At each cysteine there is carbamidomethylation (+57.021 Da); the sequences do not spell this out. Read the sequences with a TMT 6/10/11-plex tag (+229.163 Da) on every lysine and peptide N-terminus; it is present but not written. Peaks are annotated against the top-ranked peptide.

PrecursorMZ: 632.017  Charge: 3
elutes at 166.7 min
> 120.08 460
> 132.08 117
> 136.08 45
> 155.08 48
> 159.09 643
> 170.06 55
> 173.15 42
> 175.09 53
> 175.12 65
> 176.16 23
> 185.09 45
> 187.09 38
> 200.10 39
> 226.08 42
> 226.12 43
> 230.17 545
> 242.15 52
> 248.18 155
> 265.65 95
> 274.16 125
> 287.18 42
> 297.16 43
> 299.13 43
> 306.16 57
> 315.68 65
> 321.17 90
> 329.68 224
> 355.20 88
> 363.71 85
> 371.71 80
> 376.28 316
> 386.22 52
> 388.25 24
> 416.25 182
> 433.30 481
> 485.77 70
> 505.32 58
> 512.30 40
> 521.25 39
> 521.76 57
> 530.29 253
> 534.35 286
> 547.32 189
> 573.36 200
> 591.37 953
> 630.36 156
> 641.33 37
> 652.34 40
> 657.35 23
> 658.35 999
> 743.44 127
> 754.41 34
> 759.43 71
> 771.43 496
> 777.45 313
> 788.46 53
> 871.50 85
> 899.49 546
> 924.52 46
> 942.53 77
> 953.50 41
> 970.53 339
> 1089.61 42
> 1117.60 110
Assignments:
| m/z | ion |
|---|---|
| 376.28 | y1 +K |
| 433.30 | y2 +G |
| 534.35 | y3 +T |
| 591.37 | y4 +G |
| 777.45 | y5 +W |
| 924.52 | y6 +F |
| 416.25 | b1 +W |
| 530.29 | b2 +N |
| 658.35 | b3 +Q |
| 771.43 | b4 +L |
| 899.49 | b5 +Q |
| 970.53 | b6 +A |
| 1117.60 | b7 +F |
| 573.36 | y4-H2O |
| 287.18 | y4-H2O++ |
| 759.43 | y5-H2O |
| 641.33 | b3-NH3 |
| 754.41 | b4-NH3 |
| 953.50 | b6-NH3 |
| 388.25 | a1 |
| 630.36 | a3 |
| 743.44 | a4 |
| 871.50 | a5 |
| 942.53 | a6 |
| 1089.61 | a7 |
| 200.10 | int(QA) |
| 242.15 | int(QL) |
| 120.08 | F immonium |
| 159.09 | W immonium |
| 230.17 | whole tag |
What it could be:
#1 WNQLQAFWGTGK (99%)
PTMs: only the fixed ones
Monoisotopic mass: 1893.0303 Da
Explained intensity: 77%
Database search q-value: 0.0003
Measured neutral mass: 1893.029 Da

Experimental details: Sample from Homo sapiens. Sample details: material: lung tissue; clinical group: never-smoker lung adenocarcinoma without EGFR or ALK alteration; extract: tryptic peptides, high-pH reversed-phase fraction, global proteome; fraction: 6. Protein digestion was performed with trypsin. Note that the data were acquired on Q Exactive with HCD fragmentation.